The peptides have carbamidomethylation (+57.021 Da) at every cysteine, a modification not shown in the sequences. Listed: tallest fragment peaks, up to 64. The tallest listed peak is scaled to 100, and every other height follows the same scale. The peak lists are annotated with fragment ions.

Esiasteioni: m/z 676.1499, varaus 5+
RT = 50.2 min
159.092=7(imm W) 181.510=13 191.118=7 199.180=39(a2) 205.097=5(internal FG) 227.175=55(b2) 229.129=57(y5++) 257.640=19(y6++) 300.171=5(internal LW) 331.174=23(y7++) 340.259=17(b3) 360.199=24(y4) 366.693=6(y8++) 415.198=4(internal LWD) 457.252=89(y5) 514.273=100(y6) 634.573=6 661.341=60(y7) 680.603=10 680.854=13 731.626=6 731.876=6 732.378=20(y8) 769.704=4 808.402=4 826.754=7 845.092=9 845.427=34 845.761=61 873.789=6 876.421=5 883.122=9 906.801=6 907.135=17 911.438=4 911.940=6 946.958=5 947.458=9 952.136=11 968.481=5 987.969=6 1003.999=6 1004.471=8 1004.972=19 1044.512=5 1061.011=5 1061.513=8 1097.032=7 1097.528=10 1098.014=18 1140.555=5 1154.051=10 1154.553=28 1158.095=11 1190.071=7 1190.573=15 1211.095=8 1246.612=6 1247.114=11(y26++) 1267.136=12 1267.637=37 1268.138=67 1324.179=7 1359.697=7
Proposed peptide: LLLWDAATGQVTHELAGGHQGGVYGLAFGPGGAR, probable, 90%
Modified residues: none | Chemical formula: C152H230N44O44 | Calculated mass: 3375.7113 Da | Precursor error: +0.6 ppm | Intensity explained: 49% | Bond coverage: 8 of 33 | Protein: NACHT domain-containing protein (CHLRE_17g723450v5, A0A2K3CQG1) | Organism: Chlamydomonas reinhardtii | Precursor neutral mass: 3375.713 Da

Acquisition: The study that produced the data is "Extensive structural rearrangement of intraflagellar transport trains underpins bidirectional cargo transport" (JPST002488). The sample was prepared from Chlamydomonas reinhardtii. Experimental condition: strain: CC-4422 (dhc1b-3, mt+); genotype: dhc1b-3 temperature-sensitive dynein-2 heavy chain mutant; material: cilia; treatment: 34 °C for 10 hours, in situ DSSO cross-linking; medium: Tris-acetate-phosphate (TAP); extract: DSSO cross-linked peptides, size exclusion chromatography fraction; fraction: SEC A4. Cleaved with trypsin. For these measurements the instrument was Orbitrap Eclipse.